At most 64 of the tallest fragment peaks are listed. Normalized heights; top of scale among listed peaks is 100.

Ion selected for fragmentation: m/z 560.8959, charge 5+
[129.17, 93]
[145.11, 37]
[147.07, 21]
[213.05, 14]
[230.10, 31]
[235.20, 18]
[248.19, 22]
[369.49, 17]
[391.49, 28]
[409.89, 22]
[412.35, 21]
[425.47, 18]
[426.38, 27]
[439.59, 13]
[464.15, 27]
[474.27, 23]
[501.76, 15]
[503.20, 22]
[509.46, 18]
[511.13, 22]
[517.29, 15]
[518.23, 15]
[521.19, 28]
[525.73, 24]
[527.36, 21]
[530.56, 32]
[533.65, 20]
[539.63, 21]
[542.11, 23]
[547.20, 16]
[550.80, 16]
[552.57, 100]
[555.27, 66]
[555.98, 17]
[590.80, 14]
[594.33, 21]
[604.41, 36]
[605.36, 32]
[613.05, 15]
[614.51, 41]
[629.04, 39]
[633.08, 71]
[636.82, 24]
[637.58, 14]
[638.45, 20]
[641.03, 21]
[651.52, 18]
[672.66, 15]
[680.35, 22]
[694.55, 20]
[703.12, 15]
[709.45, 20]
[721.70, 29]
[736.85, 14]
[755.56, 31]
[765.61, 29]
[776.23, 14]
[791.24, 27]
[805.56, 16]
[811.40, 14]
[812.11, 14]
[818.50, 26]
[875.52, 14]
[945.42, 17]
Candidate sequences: unknown

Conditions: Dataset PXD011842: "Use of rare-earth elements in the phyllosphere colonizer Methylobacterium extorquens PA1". The sample material stems from Methylorubrum extorquens PA1. Conditions of this sample: strain: PA1; material: bacterial cells. Enzyme used for proteolysis: trypsin. Acquisition: HCD on Orbitrap Fusion. The fragment scans are low resolution (about ±0.5 m/z).